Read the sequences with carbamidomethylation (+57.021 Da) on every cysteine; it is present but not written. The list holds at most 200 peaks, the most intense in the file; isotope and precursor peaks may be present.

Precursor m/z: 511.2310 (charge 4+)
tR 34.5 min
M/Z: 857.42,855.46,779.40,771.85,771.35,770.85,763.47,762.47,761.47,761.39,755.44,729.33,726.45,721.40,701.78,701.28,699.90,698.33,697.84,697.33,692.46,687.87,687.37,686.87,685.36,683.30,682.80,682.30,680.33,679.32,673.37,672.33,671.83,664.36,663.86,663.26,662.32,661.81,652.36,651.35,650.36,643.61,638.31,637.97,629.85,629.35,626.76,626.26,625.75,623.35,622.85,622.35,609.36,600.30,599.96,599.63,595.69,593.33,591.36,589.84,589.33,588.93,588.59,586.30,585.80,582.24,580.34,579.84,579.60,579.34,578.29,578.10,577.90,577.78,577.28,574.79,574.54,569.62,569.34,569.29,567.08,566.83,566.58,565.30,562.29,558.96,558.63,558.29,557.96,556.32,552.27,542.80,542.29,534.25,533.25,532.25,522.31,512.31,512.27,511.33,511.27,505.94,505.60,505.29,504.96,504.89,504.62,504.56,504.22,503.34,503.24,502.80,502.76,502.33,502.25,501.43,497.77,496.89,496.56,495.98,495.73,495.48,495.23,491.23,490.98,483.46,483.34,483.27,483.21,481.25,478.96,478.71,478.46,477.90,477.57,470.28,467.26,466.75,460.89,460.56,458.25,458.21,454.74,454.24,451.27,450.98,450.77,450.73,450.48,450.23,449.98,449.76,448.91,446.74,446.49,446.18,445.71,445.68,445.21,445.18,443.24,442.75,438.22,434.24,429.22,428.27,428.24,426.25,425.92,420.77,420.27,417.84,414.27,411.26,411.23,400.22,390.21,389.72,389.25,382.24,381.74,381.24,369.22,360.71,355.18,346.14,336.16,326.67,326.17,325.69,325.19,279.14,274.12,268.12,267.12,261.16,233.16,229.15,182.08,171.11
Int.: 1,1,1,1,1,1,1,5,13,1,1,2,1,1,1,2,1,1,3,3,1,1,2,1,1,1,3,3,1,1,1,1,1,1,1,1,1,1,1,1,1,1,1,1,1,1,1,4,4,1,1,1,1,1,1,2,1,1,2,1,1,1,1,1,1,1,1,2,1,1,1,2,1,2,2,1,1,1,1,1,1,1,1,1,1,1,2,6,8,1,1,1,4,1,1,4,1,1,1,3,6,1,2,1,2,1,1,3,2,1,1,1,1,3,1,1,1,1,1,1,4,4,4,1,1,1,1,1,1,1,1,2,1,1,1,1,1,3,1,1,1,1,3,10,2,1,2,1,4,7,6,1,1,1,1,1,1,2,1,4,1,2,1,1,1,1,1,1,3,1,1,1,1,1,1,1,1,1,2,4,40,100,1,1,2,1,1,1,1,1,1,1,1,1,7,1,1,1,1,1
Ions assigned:
y10(2+) 625.75
y10(2+) 13C 626.26
prec-CH4SO(4+) 13C2 495.73
prec-CH4SO(4+) 13C 495.48
prec-CH4SO(4+) 495.23
b4 532.25
y7(2+) 445.18
y11(2+) 13C 682.80
y11(2+) 682.30
y12(3+) 13C 504.56
y12(3+) 504.22
b9(2+) 13C 577.78
b9(2+) 577.28
y7(2+) 13C 445.68
b5 679.32
y10(2+) 13C2 626.76
b14(3+) 588.59
prec-CH4SO(4+) 13C3 495.98
b14(3+) 13C 588.93
y9(2+) 582.24
b5 13C 680.33
y12(3+) 13C2 504.89
y11(2+) 13C2 683.30
b11(3+) 13C 460.89
b4 13C 533.25
y5 663.26
b11(3+) 460.56
y7(2+) 13C2 446.18
y2 279.14
b9(2+) 13C2 578.29
Suggested sequence: RIM[Oxidation]DFLSHHPESCHM[Oxidation]L - strong
PTMs: oxidation on M3 and oxidation on M15
Elemental formula: C86H132N26O26S3
Mass error: -0.9 ppm
Matched intensity: 13%
Backbone bonds with an ion: 7 of 15
Order not shown by the fragments: R1-D4, P10-E11, S12-H14, M15-L16

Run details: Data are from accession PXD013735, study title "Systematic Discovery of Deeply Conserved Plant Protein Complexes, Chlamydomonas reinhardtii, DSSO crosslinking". Sample: Chlamydomonas reinhardtii. Experimental condition: run type: fraction series; strain: UTEX 90; material: whole-cell native extract; treatment: DSSO crosslinking (0.5 mM, 1 hour); extract: size exclusion chromatography fraction of native extract; fraction: SEC fraction 19. The digest was prepared with chymotrypsin. Spectra from Orbitrap Fusion Lumos, fragmentation method CID.